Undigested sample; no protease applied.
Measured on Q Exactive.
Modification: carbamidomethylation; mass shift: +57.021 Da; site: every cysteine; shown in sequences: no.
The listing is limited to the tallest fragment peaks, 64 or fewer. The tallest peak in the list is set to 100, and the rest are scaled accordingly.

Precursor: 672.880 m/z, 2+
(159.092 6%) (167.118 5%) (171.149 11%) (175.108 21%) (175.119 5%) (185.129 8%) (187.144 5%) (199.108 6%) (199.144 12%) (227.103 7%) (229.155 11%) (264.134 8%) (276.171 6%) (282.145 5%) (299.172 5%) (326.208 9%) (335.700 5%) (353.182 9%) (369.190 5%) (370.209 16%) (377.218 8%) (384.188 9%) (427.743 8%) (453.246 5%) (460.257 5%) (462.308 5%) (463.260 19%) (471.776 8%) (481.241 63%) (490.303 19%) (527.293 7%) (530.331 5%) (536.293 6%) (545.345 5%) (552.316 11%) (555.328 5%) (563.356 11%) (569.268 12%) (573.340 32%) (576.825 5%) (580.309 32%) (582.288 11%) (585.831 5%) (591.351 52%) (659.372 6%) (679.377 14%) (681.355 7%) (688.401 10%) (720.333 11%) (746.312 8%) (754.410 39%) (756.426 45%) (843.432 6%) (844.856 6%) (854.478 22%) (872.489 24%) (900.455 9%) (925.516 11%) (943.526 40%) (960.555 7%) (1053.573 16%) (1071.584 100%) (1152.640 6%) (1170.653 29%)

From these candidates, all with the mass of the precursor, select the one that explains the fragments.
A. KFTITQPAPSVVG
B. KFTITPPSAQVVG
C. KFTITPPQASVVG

Option B. Totals of matched b and y ions: 10 for A, 13 for B and 11 for C.

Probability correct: 99%
Peaks accounted for:
mz,ion
171.149,int VV-CO
175.108,y2
199.108,int TP
199.144,int VV
264.134,int PPS-H2O
276.171,b2
282.145,int PPS
299.172,int AQV
335.700,b6-H2O 2+
353.182,int PPSA
377.218,b3
384.188,int PSAQ
427.743,b8-H2O 2+
462.308,a4
463.260,b9-H2O 2+
481.241,int PPSAQ
490.303,b4
527.293,b10-H2O 2+
536.293,b10 2+
563.356,a5
573.340,b5-H2O
576.825,b11-H2O 2+
580.309,int PPSAQV
585.831,b11 2+
591.351,b5
688.401,b6
754.410,y8
854.478,b8-H2O
872.489,b8
925.516,b9-H2O
943.526,b9
1053.573,b10-H2O
1071.584,b10
1152.640,b11-H2O
1170.653,b11